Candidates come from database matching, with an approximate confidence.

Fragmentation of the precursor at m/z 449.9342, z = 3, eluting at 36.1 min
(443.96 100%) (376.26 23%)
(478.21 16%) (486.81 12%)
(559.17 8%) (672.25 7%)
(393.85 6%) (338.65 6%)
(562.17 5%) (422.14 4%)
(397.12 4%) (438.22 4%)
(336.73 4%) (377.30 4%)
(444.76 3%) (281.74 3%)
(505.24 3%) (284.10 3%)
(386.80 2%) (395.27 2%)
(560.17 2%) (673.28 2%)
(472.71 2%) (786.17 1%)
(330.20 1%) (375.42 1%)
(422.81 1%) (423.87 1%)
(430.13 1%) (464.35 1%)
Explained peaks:
376.26  y1 +K[+229.1629]
505.24  y2 +E
562.17  y3 +G
338.65  y4++ +N
395.27  y5++ +I
430.13  b2 +[+229.1629]-TV
559.17  b3 +E
672.25  b4 +I
336.73  b4++
422.14  b6++ +NG
486.81  b7++ +E
478.21  b7-H2O++ or b7-NH3++
443.96  parent-H2O+++
377.30  y1 isotope
560.17  b3 isotope
673.28  b4 isotope
Call: [+229.1629]-TVEINGEK[+229.1629] (confidence 99%)
Modifications: a TMT 6/10/11-plex tag on the N-terminus and a TMT 6/10/11-plex tag on K8; Formula: C53[13C]8H104N12[15N]2O19; Calculated monoisotopic mass: 1346.7811 Da; Matched intensity: 85%; Bond coverage: 6 of 7

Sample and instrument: Species: Mus musculus. The protease used was trypsin. Fragmentation used: CID. Fragment m/z values are accurate only to about 0.5.